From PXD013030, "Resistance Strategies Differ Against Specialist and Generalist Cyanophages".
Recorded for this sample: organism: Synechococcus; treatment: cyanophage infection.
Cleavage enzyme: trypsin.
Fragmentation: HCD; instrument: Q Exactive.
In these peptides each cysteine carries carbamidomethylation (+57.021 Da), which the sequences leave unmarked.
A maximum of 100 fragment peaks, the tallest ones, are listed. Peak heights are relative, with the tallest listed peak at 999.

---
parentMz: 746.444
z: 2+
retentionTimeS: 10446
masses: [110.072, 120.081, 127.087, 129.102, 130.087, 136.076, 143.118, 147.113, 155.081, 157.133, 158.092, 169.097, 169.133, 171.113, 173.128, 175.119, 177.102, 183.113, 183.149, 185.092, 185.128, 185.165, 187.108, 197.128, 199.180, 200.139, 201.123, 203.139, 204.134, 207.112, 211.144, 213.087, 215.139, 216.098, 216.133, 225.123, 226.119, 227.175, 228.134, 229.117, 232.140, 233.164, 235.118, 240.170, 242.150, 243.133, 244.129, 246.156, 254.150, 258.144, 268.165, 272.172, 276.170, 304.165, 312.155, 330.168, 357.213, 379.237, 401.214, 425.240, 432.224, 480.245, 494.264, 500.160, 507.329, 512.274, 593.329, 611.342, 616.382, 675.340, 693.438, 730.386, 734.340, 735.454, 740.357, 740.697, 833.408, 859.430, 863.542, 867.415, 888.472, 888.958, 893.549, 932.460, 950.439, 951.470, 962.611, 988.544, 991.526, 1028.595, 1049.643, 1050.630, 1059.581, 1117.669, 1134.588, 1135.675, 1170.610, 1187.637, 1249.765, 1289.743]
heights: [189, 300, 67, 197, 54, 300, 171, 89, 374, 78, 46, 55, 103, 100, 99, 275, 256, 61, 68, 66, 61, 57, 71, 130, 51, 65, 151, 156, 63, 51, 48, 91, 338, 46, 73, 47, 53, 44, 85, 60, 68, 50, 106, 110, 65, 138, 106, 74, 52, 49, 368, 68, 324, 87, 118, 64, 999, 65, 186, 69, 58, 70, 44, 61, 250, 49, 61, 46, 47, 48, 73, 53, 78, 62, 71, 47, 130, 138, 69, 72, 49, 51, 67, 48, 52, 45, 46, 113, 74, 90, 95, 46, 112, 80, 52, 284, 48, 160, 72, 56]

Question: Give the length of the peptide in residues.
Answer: Peptide length = 15 residues.

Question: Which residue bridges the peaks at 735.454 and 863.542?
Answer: Subtraction gives 128.088, which matches the residue mass of lysine (K) (128.095).

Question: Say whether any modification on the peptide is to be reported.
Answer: No.

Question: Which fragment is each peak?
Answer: 203.139 (y2 +LA) | 357.213 (y4 +PG) | 735.454 (y8) | 863.542 (y9 +K) | 962.611 (y10 +V) | 1049.643 (y11 +S) | 1249.765 (y13 +SL) | 243.133 (b2 +EI) | 330.168 (b3 +S) | 1135.675 (b11) | 1289.743 (b13 +PG) | 185.128 (y2-H2O) | 242.150 (y3-H2O) | 616.382 (y13-H2O++) | 225.123 (b2-H2O) | 312.155 (b3-H2O) | 425.240 (b4-H2O) | 512.274 (b5-H2O) | 611.342 (b6-H2O) | 1117.669 (b11-H2O) | 215.139 (a2) | 268.165 (int LPG) | 379.237 (int PAPL)

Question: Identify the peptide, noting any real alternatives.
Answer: EISLSVKPAPLPGLA (near certain)

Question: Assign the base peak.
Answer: What appears at m/z 357.213 is y4, namely the last 4 residues (PGLA), charge 1+.

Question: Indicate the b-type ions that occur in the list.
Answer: b2, b3, b11 and b13.

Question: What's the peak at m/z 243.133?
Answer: You are looking at b2 at m/z 243.133, which corresponds to the first 2 residues (EI), charge 1+.

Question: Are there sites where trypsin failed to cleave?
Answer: The peptide contains none.